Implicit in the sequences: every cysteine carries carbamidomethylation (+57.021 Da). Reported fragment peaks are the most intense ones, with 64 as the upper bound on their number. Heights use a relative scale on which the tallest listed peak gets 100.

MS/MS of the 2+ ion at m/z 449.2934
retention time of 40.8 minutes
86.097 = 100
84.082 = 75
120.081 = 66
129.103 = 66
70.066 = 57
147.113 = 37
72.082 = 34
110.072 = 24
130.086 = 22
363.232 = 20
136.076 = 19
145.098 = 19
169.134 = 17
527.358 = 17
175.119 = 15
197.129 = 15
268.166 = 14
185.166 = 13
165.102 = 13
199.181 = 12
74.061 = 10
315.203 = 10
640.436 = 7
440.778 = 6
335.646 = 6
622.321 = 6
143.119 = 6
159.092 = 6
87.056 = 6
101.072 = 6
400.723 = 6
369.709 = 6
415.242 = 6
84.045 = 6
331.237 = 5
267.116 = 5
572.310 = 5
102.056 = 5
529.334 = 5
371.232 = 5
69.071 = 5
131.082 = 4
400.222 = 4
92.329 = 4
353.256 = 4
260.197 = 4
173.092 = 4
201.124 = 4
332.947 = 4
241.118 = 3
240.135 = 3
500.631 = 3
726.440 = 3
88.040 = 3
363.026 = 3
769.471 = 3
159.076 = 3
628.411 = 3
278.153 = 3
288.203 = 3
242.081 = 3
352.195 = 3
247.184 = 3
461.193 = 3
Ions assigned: {"y1 +K": 147.113, "y2 +I": 260.197, "y3 +A": 331.237, "y5 +PV": 527.358, "y6 +I": 640.436, "y7 +E": 769.471, "b3 +KEI": 371.232, "y1-H2O": 129.103, "y1-NH3": 130.086, "b2-H2O": 240.135, "b2-NH3": 241.118, "precursor-NH3++": 440.778, "PVA internal": 268.166, "imm P": 70.066, "imm V": 72.082, "imm E-H2O": 84.045, "imm K-NH3": 84.082, "imm L/I": 86.097, "imm E": 102.056}
Shortlist: {"KEIPVAIK": "99%"}
Modified residues: none | Monoisotopic mass: 896.5695 Da | Share of listed intensity explained: 54% | Backbone bonds with an ion: 6 of 7 | Protein match: Ephrin type-A receptor 2 (Epha2, Q03145) | Protein's organism: Mus musculus | Measured neutral mass: 896.572 Da

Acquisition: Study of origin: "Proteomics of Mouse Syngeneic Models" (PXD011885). Sample: Mus musculus. Sample conditions: strain: RENCA; tumor type: renal cancer; extract: membrane-enriched fraction. Protein digestion was performed with trypsin. Instrument and fragmentation method: Q Exactive, HCD.